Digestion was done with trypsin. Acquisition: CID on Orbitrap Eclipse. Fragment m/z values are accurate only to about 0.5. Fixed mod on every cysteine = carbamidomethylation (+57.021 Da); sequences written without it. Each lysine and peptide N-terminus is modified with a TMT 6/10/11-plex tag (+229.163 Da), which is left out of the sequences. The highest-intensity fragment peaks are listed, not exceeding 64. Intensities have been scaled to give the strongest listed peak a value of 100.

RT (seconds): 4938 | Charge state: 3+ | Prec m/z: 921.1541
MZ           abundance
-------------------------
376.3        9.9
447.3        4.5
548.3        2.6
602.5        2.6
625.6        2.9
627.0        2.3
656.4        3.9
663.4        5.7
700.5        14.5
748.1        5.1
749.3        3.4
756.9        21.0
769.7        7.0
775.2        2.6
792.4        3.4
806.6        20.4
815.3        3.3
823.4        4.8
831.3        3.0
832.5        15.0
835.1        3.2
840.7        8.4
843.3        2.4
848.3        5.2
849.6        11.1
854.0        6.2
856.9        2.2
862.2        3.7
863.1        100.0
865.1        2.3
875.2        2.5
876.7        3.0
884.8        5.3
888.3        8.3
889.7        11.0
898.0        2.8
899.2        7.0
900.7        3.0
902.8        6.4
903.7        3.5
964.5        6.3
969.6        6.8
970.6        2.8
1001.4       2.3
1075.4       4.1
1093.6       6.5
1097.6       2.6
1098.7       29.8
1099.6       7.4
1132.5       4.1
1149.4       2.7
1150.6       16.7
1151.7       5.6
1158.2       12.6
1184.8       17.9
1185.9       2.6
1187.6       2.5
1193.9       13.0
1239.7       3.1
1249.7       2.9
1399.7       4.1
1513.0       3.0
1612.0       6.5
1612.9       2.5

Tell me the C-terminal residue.
That is lysine (K).

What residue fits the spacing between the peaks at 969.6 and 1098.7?
The residue mass of glutamate (E) is 129.0, which matches the gap of 129.1.

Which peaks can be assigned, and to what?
{"376.3": "y1 +K", "447.3": "y2 +A", "548.3": "y3 +T", "663.4": "y4 +D", "792.4": "y5 +E", "849.6": "y6 +G", "964.5": "y7 +D", "1093.6": "y8 +E", "1150.6": "y9 +G", "1249.7": "y10 +V", "832.5": "y14^2", "656.4": "b4", "840.7": "b6 +LA", "969.6": "b7 +E", "1098.7": "b8 +E", "1399.7": "b11 +PGF", "700.5": "b11^2", "1513.0": "b12 +L", "756.9": "b12^2", "1612.0": "b13 +V", "806.6": "b13^2", "835.1": "b14^2 +G", "1193.9": "b21^2", "1132.5": "y9-H2O", "748.1": "b12-H2O^2", "1184.8": "b21-H2O^2", "888.3": "y15-H2O^2 or y15-NH3^2", "970.6": "b7 13C", "1099.6": "b8 13C", "1151.7": "y9 13C", "1612.9": "b13 13C"}

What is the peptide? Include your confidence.
AELLLAEEPGFLVGEDGEDTAK, firm